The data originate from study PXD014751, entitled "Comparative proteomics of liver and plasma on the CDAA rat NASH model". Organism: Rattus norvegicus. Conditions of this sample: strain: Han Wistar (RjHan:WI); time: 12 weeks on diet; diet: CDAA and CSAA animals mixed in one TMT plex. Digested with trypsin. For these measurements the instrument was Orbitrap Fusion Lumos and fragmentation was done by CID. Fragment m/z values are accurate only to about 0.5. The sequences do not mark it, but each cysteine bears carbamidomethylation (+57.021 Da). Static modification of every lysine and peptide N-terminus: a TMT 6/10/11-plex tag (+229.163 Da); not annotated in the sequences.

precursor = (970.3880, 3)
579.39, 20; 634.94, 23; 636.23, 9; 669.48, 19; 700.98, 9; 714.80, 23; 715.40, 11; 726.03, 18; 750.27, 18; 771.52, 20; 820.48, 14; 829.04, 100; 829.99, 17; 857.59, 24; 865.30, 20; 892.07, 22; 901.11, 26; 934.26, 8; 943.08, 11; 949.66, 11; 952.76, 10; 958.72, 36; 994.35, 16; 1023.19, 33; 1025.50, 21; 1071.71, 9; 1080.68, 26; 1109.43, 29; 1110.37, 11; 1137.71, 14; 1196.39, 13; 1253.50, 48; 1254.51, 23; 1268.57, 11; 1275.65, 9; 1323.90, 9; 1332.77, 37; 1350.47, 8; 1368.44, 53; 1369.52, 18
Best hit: HLVCNGDQDCLDGSDEDNCDDAR
Estimated probability: 0.99
Elemental formula: C108[13C]4H174N35[15N]O49S3
Precursor error: -2.6 ppm
Explained intensity: 83%
Backbone bonds with an ion: 13 of 22
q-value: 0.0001
Precursor neutral mass: 2908.142 Da
Fragment assignments: 579.39 = b3 | 634.94 = b9++ | 636.23 = y5 | 714.80 = b10++ | 750.27 = y6 | 771.52 = b11++ | 829.04 = b12++ | 857.59 = b13++ | 865.30 = y7 | 892.07 = b14-H2O++ | 901.11 = b14++ | 943.08 = y16++ | 958.72 = b15++ | 994.35 = y8 | 1023.19 = b16++ | 1025.50 = b7 | 1080.68 = b17++ | 1109.43 = y9 | 1110.37 = y9 isotope | 1137.71 = b18++ | 1196.39 = y10 | 1253.50 = y11 | 1254.51 = y11 isotope | 1268.57 = b9 | 1332.77 = b21++ | 1350.47 = y12-H2O | 1368.44 = y12 | 1369.52 = y12 isotope